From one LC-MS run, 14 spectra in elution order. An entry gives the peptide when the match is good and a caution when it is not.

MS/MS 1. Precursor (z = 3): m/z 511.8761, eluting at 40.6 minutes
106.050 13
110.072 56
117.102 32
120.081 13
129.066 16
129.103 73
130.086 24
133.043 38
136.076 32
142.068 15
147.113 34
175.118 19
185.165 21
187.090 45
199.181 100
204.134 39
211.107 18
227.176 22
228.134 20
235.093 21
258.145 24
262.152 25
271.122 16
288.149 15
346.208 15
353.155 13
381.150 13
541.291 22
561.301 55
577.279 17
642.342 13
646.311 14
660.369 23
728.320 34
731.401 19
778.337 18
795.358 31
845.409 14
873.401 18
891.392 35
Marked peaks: 110.07 imm H, 136.08 imm Y, 175.12 y1, 235.09 a2, 262.15 y2, 381.15 int N(deam)GAH, 728.32 y6, 891.39 y7
Potential peptides: {"MMN(deam)GAHYSYSESR": 0.50, "anything else": 0.50}
Neutral mass: 1532.606 Da

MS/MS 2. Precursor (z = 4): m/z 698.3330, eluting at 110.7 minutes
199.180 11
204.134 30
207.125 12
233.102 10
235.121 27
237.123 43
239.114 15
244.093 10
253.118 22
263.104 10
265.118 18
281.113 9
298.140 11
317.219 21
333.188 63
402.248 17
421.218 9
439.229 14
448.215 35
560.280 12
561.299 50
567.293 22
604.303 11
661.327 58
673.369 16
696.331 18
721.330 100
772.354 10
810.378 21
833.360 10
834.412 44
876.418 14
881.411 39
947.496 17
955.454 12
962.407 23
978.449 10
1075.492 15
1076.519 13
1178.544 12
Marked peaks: 239.11 b2, 244.09 int EN, 298.14 int PAE, 333.19 y3, 421.22 b4-H2O, 439.23 b4, 448.22 y4, 561.30 y5, 567.29 b5, 696.33 b6, 721.33 y6, 810.38 b7, 834.41 y7, 881.41 b8, 947.50 y8, 1178.54 b11
Potential peptides: {"HTTVQENAPAEKDEYELLC(cam)LDGTR isolated at M+1": 0.99}
Modifications: carbamidomethylation on C19; Calculated mass: 2788.2974 Da; Backbone bonds with an ion: 13 of 23; Protein match: Ovotransferrin (TF, H0Z885); Organism: Taeniopygia guttata; Neutral mass: 2789.303 Da (M+1 peak); Order not shown by the fragments: H1-T2, T3-V4, P9-E11, K12-E16, G22-R24

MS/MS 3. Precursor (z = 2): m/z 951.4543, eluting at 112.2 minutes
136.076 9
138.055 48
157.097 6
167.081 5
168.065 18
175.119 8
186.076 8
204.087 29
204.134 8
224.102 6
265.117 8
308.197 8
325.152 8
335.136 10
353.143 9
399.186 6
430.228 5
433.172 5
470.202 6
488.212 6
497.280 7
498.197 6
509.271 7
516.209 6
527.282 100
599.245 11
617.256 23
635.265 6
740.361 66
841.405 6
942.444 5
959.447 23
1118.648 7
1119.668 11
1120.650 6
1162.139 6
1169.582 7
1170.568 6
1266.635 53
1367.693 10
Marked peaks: 136.08 imm Y, 204.13 y2, 265.12 int YT, 308.20 int PPL, 353.14 b4-H2O, 430.23 y4, 433.17 int PGYD, 509.27 y5-H2O, 516.21 b5-H2O, 527.28 y5, 617.26 b6-H2O, 635.27 b6, 959.45 y9, 1169.58 y11, 1266.64 y12, 1367.69 y13
Potential peptides: {"EGPSYTPPLPGYDPPEGK isolated at M+1": 0.90}
Modifications: none; Calculated mass: 1899.8891 Da; Backbone bonds with an ion: 7 of 17; Protein match: Large ribosomal subunit protein mL40 (MRPL40, H0ZDX7); Organism: Taeniopygia guttata; Neutral mass: 1900.894 Da (M+1 peak); Order not shown by the fragments: E1-Y5, P8-L9, P10-D13, P15-E16, G17-K18

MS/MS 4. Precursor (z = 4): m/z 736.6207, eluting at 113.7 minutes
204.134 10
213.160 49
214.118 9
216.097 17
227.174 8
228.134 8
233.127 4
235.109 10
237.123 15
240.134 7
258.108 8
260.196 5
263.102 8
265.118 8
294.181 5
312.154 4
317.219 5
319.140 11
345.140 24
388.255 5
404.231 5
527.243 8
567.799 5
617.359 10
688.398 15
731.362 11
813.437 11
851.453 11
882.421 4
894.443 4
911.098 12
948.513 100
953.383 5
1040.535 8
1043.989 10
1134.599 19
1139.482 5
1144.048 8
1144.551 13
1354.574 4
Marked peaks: 213.16 b2, 216.10 int SGA, 235.11 int YA, 258.11 int GAE, 260.20 y2, 345.14 int SGAE, 388.26 y4, 567.80 y11++, 617.36 y7, 688.40 y8, 851.45 y9, 882.42 y17++, 948.51 y10, 1043.99 y20++, 1134.60 y11, 1144.05 y22++, 1144.55 y22++ iso1
Potential peptides: {"VLSGAEVTVGHEEEEGGKWPYAGTAGAIK isolated at M+1": 0.90}
Modifications: none; Calculated mass: 2941.4458 Da; Backbone bonds with an ion: 11 of 28; Protein match: Glutamine amidotransferase class 1 domain containing 3 (GATD3, A0A674HGA9); Organism: Taeniopygia guttata; Neutral mass: 2942.454 Da (M+1 peak); Order not shown by the fragments: V1-L2, S3-V7, T8-V9, G10-E12, E13-K18, G23-A25, G26-A27, I28-K29

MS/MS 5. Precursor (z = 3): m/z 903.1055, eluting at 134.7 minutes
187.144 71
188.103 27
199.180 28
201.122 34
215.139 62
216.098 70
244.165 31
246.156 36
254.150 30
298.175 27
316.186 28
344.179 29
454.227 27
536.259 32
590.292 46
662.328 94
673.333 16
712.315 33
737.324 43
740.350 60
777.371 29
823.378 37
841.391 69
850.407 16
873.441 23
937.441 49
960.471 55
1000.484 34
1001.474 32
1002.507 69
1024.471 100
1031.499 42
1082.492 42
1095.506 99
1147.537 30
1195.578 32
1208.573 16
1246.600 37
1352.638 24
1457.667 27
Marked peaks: 187.14 int IT-CO, 188.10 y3++, 201.12 int SL, 215.14 int IT, 216.10 int SQ, 246.16 y2, 536.26 b5, 590.29 y5, 737.32 y6, 740.35 b7, 823.38 b8-H2O, 841.39 b8, 850.41 y7, 873.44 y8-CH4SO, 937.44 y8, 960.47 y9-CH4SO, 1024.47 y9, 1082.49 b11, 1095.51 y10, 1195.58 b12, 1208.57 y11, 1246.60 y25++, 1352.64 y13
Potential peptides: {"NVHNAGFTPSGITGGSLASSLM(ox)SQEAR isolated at M+2": 0.99}
Modifications: oxidation on M22; Calculated mass: 2704.2875 Da; Backbone bonds with an ion: 16 of 26; Protein match: Interferon, alpha-inducible protein 6 (IFI6, B5G1Y7); Organism: Taeniopygia guttata; Neutral mass: 2706.295 Da (M+2 peak); Order not shown by the fragments: N1-V2, H3-A5, G6-F7, P9-G11, T13-G14, G15-S16, S23-Q24, A26-R27

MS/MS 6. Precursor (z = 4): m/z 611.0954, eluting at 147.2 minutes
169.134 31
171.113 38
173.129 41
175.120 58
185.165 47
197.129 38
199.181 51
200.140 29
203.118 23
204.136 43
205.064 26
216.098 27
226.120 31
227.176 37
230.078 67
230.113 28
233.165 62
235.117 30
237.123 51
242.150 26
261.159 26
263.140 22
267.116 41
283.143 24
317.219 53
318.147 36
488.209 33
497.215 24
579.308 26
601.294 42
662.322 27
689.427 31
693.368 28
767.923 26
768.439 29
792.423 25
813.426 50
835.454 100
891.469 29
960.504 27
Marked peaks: 171.11 b2, 175.12 y1, 230.11 int GAT, 242.15 int IGA, 318.15 b3, 693.37 b6, 767.92 y15++, 792.42 b7, 835.45 y8
Potential peptides: {"IGM(ox)VYLVIGATQLTKPGHGAQLR isolated at M+2": 0.90}
Modifications: oxidation on M3; Calculated mass: 2438.3468 Da; Backbone bonds with an ion: 7 of 22; Protein match: Acrosin (H0YWZ8); Organism: Taeniopygia guttata; Neutral mass: 2440.352 Da (M+2 peak); Order not shown by the fragments: I1-G2, V4-L6, G9-K15, P16-L22

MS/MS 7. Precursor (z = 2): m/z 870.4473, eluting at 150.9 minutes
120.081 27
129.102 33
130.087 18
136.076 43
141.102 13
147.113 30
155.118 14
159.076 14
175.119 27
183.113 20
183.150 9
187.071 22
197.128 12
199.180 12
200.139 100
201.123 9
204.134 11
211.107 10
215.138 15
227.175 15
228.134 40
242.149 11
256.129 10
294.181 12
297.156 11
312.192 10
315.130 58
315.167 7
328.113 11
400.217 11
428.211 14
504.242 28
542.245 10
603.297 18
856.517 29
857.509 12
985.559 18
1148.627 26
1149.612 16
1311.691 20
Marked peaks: 129.10 y1-H2O, 130.09 y1-NH3, 136.08 imm Y, 147.11 y1, 159.08 a2, 187.07 b2, 315.13 b3, 400.22 a4, 428.21 b4, 856.52 y8, 985.56 y9, 1148.63 y10, 1311.69 y11
Potential peptides: {"GEQLYYEGPVTLEIK isolated at M+1": 0.99}
Modifications: none; Calculated mass: 1737.8825 Da; Backbone bonds with an ion: 7 of 14; Protein match: Lymphocyte antigen 86 (LY86, A0A674HBK5); Organism: Taeniopygia guttata; Neutral mass: 1738.880 Da (M+1 peak); Order not shown by the fragments: G1-E2, G8-I14

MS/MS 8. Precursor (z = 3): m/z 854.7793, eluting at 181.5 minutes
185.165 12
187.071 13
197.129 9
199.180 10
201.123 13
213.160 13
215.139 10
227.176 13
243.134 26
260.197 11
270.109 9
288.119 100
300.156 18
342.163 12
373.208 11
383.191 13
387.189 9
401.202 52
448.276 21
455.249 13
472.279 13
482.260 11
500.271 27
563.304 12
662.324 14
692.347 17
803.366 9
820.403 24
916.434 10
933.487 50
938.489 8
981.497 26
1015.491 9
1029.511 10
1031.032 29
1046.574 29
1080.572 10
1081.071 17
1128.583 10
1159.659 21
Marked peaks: 185.17 int LV-CO, 187.07 int GE, 197.13 int TL-H2O, 199.18 int LI-CO, 201.12 int SL, 213.16 int LV, 215.14 int TL, 227.18 int LI, 243.13 int EL, 260.20 y2, 270.11 b3-H2O, 288.12 b3, 300.16 int GEL, 373.21 a4, 383.19 b4-H2O, 401.20 b4, 448.28 y4, 472.28 a5, 482.26 b5-H2O, 500.27 b5, 563.30 y5, 692.35 y6, 820.40 y7, 933.49 y8, 981.50 y17++, 1031.03 y18++, 1046.57 y9, 1080.57 y19++, 1081.07 y19++ iso1, 1128.58 y20-NH3++, 1159.66 y10
Potential peptides: {"TGELVVSLEDDDKLILQEDSTLK isolated at M+2": 0.99}
Modifications: none; Calculated mass: 2559.3167 Da; Backbone bonds with an ion: 12 of 22; Protein match: Chromosome 2 open reading frame 76 (C7H2orf76, A0A674HHQ8); Organism: Taeniopygia guttata; Neutral mass: 2561.316 Da (M+2 peak); Order not shown by the fragments: T1-E3, S7-K13, S20-T21, L22-K23

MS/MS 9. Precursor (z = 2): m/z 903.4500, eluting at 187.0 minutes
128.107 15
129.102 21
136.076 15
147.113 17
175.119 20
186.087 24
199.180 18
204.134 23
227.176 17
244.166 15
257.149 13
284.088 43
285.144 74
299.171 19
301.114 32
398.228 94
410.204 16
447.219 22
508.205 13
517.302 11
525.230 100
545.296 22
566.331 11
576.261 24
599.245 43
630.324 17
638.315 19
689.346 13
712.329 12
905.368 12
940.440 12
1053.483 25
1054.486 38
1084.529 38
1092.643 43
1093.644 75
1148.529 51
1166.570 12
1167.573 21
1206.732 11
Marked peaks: 128.11 a1, 129.10 y1-H2O, 136.08 imm Y, 147.11 y1, 244.17 y2, 257.15 a2, 285.14 b2, 398.23 b3, 517.30 a4, 545.30 b4, 566.33 y6-CH4SO, 630.32 y6, 1084.53 y10-CH4SO, 1148.53 y10
Potential peptides: {"(ac)-LELFLPEEYPM(ox)AAPK": 0.80, "anything else": 0.20}
Neutral mass: 1804.885 Da

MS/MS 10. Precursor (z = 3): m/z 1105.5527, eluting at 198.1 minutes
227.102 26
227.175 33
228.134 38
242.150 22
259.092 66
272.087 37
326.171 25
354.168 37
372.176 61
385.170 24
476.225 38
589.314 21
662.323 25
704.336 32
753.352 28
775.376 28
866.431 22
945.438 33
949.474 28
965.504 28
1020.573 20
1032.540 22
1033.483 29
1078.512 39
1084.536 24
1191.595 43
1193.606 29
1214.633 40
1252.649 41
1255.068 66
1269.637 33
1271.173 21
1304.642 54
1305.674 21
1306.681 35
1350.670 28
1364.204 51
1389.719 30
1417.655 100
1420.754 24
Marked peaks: 259.09 b2, 354.17 b3-H2O, 372.18 b3, 753.35 y6, 866.43 y7, 965.50 y8, 1084.54 y19++, 1252.65 y11, 1350.67 y24++, 1389.72 y12
Potential peptides: {"EELLQYAANITLDYNTAHSTVVLAENYTR isolated at M+2": 0.60, "EELLQYAAN(deam)ITLDYNTAHSTVVLAENYTR isolated at M+1": 0.20, "EELLQ(deam)YAANITLDYNTAHSTVVLAENYTR isolated at M+1": 0.10}
The 1 Da shift has two readings: isotope or deamidation.
Protein match: RING-type E3 ubiquitin transferase (TRIM25, A0A674GHM3); Organism: Taeniopygia guttata; Neutral mass: 3313.636 Da (M+2 peak)

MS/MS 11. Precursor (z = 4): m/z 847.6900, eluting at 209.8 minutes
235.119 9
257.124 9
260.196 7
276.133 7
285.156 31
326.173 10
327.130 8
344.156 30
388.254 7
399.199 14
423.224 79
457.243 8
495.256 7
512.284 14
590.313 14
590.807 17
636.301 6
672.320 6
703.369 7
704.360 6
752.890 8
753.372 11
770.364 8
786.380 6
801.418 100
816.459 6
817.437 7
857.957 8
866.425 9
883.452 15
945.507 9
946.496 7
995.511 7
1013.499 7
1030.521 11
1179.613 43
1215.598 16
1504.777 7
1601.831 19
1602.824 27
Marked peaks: 235.12 int PH, 257.12 int QQ, 260.20 y2, 276.13 int FQ, 285.16 b3, 326.17 int PLD, 344.16 int SQQ, 388.25 y4, 399.20 b4, 423.22 int PPLD, 457.24 int ISQQ, 495.26 b5-NH3, 512.28 b5, 590.31 y11++, 703.37 y7, 704.36 y13++, 752.89 y14++, 770.36 b7, 801.42 y15++, 816.46 y8, 857.96 y16++, 866.43 b8-NH3, 883.45 b8, 945.51 y9, 1013.50 b9-NH3, 1030.52 b9, 1179.61 y11, 1215.60 b11, 1504.78 y14, 1601.83 y15, 1602.82 y15 iso1
Potential peptides: {"NAVNIEELFQGISQQIPPLDPHEISNNGAIK isolated at M+2": 0.90}
Modifications: none; Calculated mass: 3384.7314 Da; Backbone bonds with an ion: 17 of 30; Protein match: RAB31, member RAS onco family (RAB31, A0A674GM90); Organism: Taeniopygia guttata; Neutral mass: 3386.731 Da (M+2 peak); Order not shown by the fragments: N1-V3, Q10-G11, I12-Q15, L19-D20, P21-H22, S25-N27, G28-A29, I30-K31

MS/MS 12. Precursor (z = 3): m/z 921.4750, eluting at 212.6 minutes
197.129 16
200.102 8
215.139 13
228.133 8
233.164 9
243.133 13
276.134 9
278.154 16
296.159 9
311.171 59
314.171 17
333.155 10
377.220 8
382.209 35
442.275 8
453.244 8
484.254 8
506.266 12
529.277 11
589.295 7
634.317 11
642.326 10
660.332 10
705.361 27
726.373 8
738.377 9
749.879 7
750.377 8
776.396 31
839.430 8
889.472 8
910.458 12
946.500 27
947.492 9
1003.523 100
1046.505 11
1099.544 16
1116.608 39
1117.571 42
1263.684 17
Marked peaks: 197.13 int PV, 200.10 int QA, 215.14 a2, 228.13 int IGG, 243.13 b2, 276.13 int FQ, 278.15 y2, 296.16 b3-H2O, 311.17 int PVN, 314.17 b3, 333.16 int NAF, 377.22 y3, 382.21 int APVN, 506.27 y4, 529.28 int PVNAF, 589.30 b5, 634.32 y5, 642.33 b6-H2O, 660.33 b6, 705.36 y6, 776.40 y7, 889.47 y8, 946.50 y9, 1003.52 y10, 1046.51 b10, 1099.54 b11-H2O, 1116.61 y11, 1263.68 y12
Potential peptides: {"ELAFQATGDLAPVNAFIGGLAAQEVMK isolated at M+1": 0.60, "ELAFQATGDLAPVN(deam)AFIGGLAAQEVMK": 0.40}
The 1 Da shift has two readings: isotope or deamidation.
Protein match: E1 ubiquitin-activating enzyme (UBA1, A0A674H8E1); Organism: Taeniopygia guttata; Neutral mass: 2761.403 Da (M+1 peak)

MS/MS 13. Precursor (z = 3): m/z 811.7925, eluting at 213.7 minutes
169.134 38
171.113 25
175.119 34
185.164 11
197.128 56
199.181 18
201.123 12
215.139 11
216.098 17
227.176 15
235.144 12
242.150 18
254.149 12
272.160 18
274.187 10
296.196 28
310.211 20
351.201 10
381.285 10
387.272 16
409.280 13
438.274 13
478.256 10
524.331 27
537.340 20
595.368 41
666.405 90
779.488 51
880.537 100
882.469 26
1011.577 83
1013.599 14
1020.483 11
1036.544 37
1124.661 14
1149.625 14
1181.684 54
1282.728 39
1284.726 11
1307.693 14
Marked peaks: 169.13 a2, 171.11 int GL, 175.12 y1, 197.13 b2, 215.14 int LT, 216.10 int QS, 242.15 int LQ, 254.15 int GLT-H2O, 272.16 int GLT, 274.19 y2, 296.20 b3, 310.21 int PVL, 381.29 a4, 387.27 y3, 409.28 b4, 438.27 int PVLQ, 524.33 y4, 537.34 b5, 595.37 y5, 666.41 y6, 779.49 y7, 880.54 y8, 882.47 b9, 1011.58 y9, 1036.54 b11, 1124.66 y10, 1149.63 b12, 1181.68 y11, 1282.73 y12, 1307.69 b14
Potential peptides: {"VPVLQSNSGPGLTGLMTIAAHLVR isolated at M+2": 0.98}
Modifications: none; Calculated mass: 2430.3417 Da; Backbone bonds with an ion: 18 of 23; Protein match: Biogenesis of lysosome-related organelles complex 1 subunit 5 (BLOC1S5, A0A674HE95); Organism: Taeniopygia guttata; Neutral mass: 2432.356 Da (M+2 peak); Order not shown by the fragments: V1-P2, S6-G9, P10-G11

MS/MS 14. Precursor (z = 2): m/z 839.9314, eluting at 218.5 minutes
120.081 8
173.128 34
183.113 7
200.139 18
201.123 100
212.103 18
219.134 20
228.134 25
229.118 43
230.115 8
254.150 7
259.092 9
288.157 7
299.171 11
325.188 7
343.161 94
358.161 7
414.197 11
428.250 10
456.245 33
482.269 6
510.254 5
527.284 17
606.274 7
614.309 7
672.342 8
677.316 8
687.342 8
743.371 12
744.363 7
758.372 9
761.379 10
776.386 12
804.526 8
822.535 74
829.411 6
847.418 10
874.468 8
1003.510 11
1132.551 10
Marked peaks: 120.08 imm F, 200.14 int IN-CO, 201.12 a2, 212.10 int AAS-H2O, 219.13 y2, 228.13 int IN, 229.12 b2, 230.12 int AAS, 259.09 int EQ(deam), 288.16 y3-H2O, 299.17 int NLA, 343.16 b3, 358.16 int EQ(deam)V, 428.25 a4, 456.25 b4, 510.25 b5-NH3, 527.28 b5, 614.31 b6, 743.37 b7-H2O, 744.36 b7-NH3, 761.38 b7, 874.47 b8, 1003.51 b9, 1132.55 b10
Potential peptides: {"DINLASFIEQ(deam)VAASLS": 0.98}
Modifications: deamidation on Q10; Calculated mass: 1677.8461 Da; Backbone bonds with an ion: 10 of 15; Protein match: Pterin-4-alpha-carbinolamine dehydratase (PCBD1, A0A674HNQ5); Organism: Taeniopygia guttata; Neutral mass: 1677.848 Da; Order not shown by the fragments: D1-I2, V11-S14, L15-S16

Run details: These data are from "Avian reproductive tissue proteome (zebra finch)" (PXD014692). Sample from Taeniopygia guttata. Gonads dounced in RIPA buffer, 150 µg protein run on NuPAGE gel, 4 molecular-weight fractions per sample, in-gel trypsin digestion, StageTip desalting; EASY-nLC 1200 C18 215-min gradient, Q Exactive HF Top20 DDA, MaxQuant LFQ. Recorded for this sample: run type: fraction series; extract: RIPA buffer protein extract, SDS-PAGE in-gel tryptic digest. Protein cleavage by trypsin. Fragmentation technique: HCD.